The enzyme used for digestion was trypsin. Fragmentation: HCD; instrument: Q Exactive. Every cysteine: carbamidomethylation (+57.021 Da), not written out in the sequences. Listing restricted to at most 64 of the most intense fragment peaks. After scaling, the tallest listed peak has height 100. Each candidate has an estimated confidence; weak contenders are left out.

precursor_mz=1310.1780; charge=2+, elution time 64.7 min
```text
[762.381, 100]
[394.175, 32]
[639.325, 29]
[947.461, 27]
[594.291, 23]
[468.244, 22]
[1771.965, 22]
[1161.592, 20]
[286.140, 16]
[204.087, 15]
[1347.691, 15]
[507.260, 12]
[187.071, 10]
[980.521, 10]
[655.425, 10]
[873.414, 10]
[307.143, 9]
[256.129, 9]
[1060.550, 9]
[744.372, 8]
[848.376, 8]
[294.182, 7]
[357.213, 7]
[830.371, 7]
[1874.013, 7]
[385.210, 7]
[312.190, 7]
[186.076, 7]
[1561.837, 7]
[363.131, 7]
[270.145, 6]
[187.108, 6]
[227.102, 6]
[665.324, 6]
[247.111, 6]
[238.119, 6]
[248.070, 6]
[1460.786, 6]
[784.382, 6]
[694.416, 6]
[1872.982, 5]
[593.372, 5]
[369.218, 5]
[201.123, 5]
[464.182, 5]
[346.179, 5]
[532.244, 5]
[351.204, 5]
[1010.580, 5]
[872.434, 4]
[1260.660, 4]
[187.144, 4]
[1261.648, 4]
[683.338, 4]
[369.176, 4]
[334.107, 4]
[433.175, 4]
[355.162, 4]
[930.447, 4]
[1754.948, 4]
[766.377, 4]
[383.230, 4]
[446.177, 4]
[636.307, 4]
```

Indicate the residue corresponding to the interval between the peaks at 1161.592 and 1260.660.
Taking the difference yields 99.068, in agreement with valine (V), residue mass 99.068.

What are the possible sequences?
GDVVM[+15.9949]TQTPLTLSVTIGQPASISCK
Match confidence: 99%

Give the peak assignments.
int(SV) 187.11
int(LS) 201.12
int(PAS-H2O) 238.12
int(VM[+15.9949]) 247.11
int(SC) 248.07
int(PAS) 256.13
int(TPL-H2O) 294.18
y2 307.14
int(TPL) 312.19
int(VVM[+15.9949]) 346.18
y3 394.18
y4 507.26
y5 594.29
y6 665.32
b7-CH4SO 683.34
y7-H2O 744.37
y7 762.38
b8-CH4SO 784.38
b8-H2O 830.37
b8 848.38
y8-H2O 872.43
y8-NH3 873.41
y9 947.46
y10 1060.55
y11 1161.59
y12 1260.66
y13 1347.69
y14 1460.79
y15 1561.84
y17-NH3 1754.95
y17 1771.97

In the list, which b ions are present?
b8.